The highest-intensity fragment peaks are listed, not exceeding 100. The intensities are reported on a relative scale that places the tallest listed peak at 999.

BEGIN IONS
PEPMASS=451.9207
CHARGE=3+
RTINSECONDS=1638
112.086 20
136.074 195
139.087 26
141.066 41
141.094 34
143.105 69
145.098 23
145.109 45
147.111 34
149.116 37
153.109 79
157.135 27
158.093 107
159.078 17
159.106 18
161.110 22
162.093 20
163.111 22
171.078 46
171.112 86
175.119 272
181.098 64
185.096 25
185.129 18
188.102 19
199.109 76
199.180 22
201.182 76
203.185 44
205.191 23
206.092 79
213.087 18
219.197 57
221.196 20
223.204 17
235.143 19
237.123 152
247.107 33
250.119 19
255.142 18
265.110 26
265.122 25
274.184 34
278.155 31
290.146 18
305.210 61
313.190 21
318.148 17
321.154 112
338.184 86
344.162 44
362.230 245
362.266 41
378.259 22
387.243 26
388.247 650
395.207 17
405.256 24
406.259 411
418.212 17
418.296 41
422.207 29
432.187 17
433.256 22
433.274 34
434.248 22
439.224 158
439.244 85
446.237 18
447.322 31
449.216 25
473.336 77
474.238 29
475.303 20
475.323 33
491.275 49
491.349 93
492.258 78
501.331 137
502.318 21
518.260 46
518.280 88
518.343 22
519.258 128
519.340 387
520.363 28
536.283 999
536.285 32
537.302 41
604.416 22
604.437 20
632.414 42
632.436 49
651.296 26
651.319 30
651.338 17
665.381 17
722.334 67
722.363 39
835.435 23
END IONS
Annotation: 175.119 is y1 +R, 338.184 is y2 +Y, 439.224 is y3 +T, 536.283 is y4 +P, 651.319 is y5 +D, 722.334 is y6 +A, 835.435 is y7 +L, 418.212 is y7^2, 406.259 is b1 +(itraq8)-T, 519.340 is b2 +L, 632.436 is b3 +L, 158.093 is y1-17, 321.154 is y2-17, 422.207 is y3-17, 518.280 is y4-18, 519.258 is y4-17, 501.331 is b2-18, 378.259 is a1, 491.349 is a2, 604.437 is a3, 157.135 is int. LA-28, 171.112 is int. PT-28, 181.098 is int. PT-18, 185.129 is int. LA, 199.109 is int. PT, 213.087 is int. DP, 112.086 is imm. R-17, 136.074 is imm. Y, 305.210 is cleaved tag
Proposed peptide: (itraq8)-TLLADPTYR
Confidence: secure
Also possible: -
PTMs: an iTRAQ 8-plex tag on the N-terminus
Precursor mass error: -15.0 ppm
Matched intensity: 53%
Backbone bonds with an ion: 8 of 8
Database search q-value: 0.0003
Protein match: Stress-induced-phosphoprotein 1 (STIP1, A0ABI8AM07)
Residues: 145-153
Measured neutral mass: 1352.740 Da

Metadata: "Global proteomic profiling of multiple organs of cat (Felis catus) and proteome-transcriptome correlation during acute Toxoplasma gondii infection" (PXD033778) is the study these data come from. Sample origin: Felis catus. Conditions of this sample: time: 7 days post-infection. Protease for the digest: trypsin. Which instrument? TripleTOF 5600.